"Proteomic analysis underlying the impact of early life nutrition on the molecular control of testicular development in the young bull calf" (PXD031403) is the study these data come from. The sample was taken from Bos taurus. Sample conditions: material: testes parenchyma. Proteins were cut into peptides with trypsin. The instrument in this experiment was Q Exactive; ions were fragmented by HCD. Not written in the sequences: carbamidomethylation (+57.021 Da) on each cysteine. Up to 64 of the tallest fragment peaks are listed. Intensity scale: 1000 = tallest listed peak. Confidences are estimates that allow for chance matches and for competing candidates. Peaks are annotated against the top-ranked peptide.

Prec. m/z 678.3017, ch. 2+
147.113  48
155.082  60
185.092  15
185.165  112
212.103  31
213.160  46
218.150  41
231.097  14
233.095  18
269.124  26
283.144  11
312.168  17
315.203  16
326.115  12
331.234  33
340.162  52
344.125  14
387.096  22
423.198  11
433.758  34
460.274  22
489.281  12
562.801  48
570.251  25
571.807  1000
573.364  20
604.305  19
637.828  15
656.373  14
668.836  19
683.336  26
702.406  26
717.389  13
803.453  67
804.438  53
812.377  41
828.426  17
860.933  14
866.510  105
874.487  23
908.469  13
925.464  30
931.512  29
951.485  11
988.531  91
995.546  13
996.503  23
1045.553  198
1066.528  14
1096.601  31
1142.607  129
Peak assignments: y4 at 489.28; y5 at 604.31; y6 at 717.39; y8 at 951.49; y9 at 1066.53; b3-H2O at 387.10
Match: ECDFSIDSINR
Conf.: high
Elemental formula: C55H86N16O22S
Theoretical neutral mass: 1354.5823 Da
Explained intensity: 3%
Bonds covered: 5 of 10
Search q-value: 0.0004
From protein: Talin 2 (TLN2, F1MQI1)
Looks chimeric with: EMTEPLNLNPAK, 2+, precursor 678.85. Ions: y1 at 147.11; y2 at 218.15; y3 at 315.20; y6 at 656.37; y8 at 866.51; y9 at 995.55; y10 at 1096.60